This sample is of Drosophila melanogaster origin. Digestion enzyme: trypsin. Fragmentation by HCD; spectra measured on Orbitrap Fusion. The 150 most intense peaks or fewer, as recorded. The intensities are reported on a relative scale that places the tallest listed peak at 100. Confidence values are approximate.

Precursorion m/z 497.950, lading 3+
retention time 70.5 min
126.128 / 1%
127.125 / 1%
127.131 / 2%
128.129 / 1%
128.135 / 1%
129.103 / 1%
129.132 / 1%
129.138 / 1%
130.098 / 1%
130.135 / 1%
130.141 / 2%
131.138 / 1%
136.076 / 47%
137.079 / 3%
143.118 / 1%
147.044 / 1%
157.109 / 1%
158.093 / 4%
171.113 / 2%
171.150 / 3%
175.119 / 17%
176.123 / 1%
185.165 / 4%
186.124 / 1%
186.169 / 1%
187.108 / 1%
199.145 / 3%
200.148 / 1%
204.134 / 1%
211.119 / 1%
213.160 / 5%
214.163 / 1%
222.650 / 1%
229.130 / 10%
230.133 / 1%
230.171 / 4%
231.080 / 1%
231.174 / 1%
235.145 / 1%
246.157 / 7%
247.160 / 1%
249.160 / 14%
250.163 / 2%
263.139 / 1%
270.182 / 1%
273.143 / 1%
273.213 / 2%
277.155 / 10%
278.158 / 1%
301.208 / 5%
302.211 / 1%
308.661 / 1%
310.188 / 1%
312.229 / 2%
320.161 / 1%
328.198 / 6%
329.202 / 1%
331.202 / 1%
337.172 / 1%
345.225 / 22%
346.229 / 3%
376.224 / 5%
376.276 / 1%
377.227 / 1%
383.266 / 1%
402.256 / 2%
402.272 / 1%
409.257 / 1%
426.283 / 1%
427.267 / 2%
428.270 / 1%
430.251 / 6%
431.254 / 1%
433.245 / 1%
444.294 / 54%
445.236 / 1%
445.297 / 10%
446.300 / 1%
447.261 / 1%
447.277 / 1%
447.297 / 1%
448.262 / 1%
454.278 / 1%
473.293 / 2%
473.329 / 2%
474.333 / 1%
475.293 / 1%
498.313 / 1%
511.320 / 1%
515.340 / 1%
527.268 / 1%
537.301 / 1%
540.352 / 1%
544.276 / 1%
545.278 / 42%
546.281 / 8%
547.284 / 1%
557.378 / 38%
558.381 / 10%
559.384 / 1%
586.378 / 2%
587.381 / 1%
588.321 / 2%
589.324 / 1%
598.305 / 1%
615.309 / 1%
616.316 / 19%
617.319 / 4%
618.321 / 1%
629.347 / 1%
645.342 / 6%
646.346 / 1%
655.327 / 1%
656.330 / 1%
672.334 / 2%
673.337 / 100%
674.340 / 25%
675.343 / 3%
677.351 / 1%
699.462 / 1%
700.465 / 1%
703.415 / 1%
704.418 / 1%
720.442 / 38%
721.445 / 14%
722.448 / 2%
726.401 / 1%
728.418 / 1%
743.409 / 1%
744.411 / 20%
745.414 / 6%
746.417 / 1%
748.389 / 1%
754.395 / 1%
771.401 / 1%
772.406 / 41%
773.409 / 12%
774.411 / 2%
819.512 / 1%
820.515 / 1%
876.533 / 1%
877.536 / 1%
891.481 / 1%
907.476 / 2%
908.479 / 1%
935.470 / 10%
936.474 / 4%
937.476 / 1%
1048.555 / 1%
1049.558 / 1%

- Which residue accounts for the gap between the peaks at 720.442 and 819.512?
  They sit 99.070 apart, and that matches valine (V) (residue mass 99.068).

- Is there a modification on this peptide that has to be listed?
  Yes, the following: a TMT 6/10/11-plex tag on the N-terminus.

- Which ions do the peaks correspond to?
  y1 +R 175.12
y2 +A 246.16
y3 +V 345.23
y4 +V 444.29
y4(2+) 222.65
y5 +L 557.38
y6 +Y 720.44
y7 +V 819.51
y8 +G 876.53
b1 +[TMT6plex]-A 301.21
b2 +E 430.25
b3 +D 545.28
b4 +A 616.32
b5 +G 673.34
b6 +V 772.41
b7 +Y 935.47
b8 +L 1048.56
y1-18 157.11
y1-17 158.09
y2-17 229.13
y3-17 328.20
y4-18 426.28
y4-17 427.27
y5-17 540.35
y6-17 703.42
b3-18 527.27
b4-18 598.31
b5-18 655.33
b6-18 754.40
a1 273.21
a2 402.26
a4 588.32
a5 645.34
a6 744.41
a7 907.48
internal VA-28 143.12
internal VA 171.11
internal VV-28 171.15
internal LV-28 185.17
internal VV 199.15
internal LV 213.16
internal VY-28 235.15
internal YL-28 249.16
internal VY 263.14
internal VVA 270.18
internal YL 277.16
internal LVV 312.23
internal GVY 320.16
internal VYL 376.22
internal LVVA 383.27
internal GVYL 433.25
internal VYLV 475.29
imm. Y 136.08
intact tag 230.17
reporter ion 126.13
reporter ion 127.13
reporter ion 127.13
reporter ion 128.13
reporter ion 128.14
reporter ion 129.13
reporter ion 129.14
reporter ion 130.14
reporter ion 130.14
reporter ion 131.14
imm. Y M+1 137.08
y1 M+1 176.12
internal LV-28 M+1 186.17
internal VV M+1 200.15
internal LV M+1 214.16
y2-17 M+1 230.13
intact tag M+1 231.17
y2 M+1 247.16
internal YL-28 M+1 250.16
internal YL M+1 278.16
b1 M+1 302.21
y3-17 M+1 329.20
y3 M+1 346.23
internal VYL M+1 377.23
y4-17 M+1 428.27
b2 M+1 431.25
y4 M+1 445.30
y4 M+2 446.30
b3 M+1 546.28
b3 M+2 547.28
y5 M+1 558.38
y5 M+2 559.38
a4 M+1 589.32
b4 M+1 617.32
b4 M+2 618.32
a5 M+1 646.35
b5-18 M+1 656.33
b5 M+1 674.34
b5 M+2 675.34
y6-17 M+1 704.42
y6 M+1 721.45
y6 M+2 722.45
a6 M+1 745.41
a6 M+2 746.42
b6 M+1 773.41
b6 M+2 774.41
y7 M+1 820.52
y8 M+1 877.54
a7 M+1 908.48
b7 M+1 936.47
b7 M+2 937.48
b8 M+1 1049.56

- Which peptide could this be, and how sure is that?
  [TMT6plex]-AEDAGVYLVVAR (confidence 99%)

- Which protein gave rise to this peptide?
  Titin (sls, Q9I7U4), residues 1091 to 1102.

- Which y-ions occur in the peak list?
  y1, y2, y3, y4, y5, y6, y7 and y8.